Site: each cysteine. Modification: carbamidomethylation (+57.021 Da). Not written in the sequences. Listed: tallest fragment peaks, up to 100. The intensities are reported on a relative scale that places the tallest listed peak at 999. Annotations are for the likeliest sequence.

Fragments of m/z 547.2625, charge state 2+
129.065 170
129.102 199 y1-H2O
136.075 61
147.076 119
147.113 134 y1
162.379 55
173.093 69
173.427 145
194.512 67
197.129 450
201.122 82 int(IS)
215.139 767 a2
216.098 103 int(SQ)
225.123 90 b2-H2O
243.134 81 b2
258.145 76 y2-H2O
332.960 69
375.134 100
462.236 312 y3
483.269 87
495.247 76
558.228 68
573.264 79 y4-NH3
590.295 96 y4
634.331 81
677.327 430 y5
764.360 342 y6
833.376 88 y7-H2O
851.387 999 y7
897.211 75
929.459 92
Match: EISSSQWEK (confident, 99%)
Mods: none | Chemical formula: C47H72N12O18 | Calculated mass: 1092.5088 Da | Explained intensity: 68% | Bonds covered: 6 of 8 | Organism: Homo sapiens | Neutral mass: 1092.510 Da

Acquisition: Sampled organism(s): Homo sapiens. The sample: strain: HEK293T; material: cells; genotype: 3x-FLAG empty vector; treatment: anti-FLAG pull-down; extract: anti-FLAG immunoprecipitation. Digested with trypsin. Fragmentation was carried out by HCD, with Orbitrap Fusion as the instrument.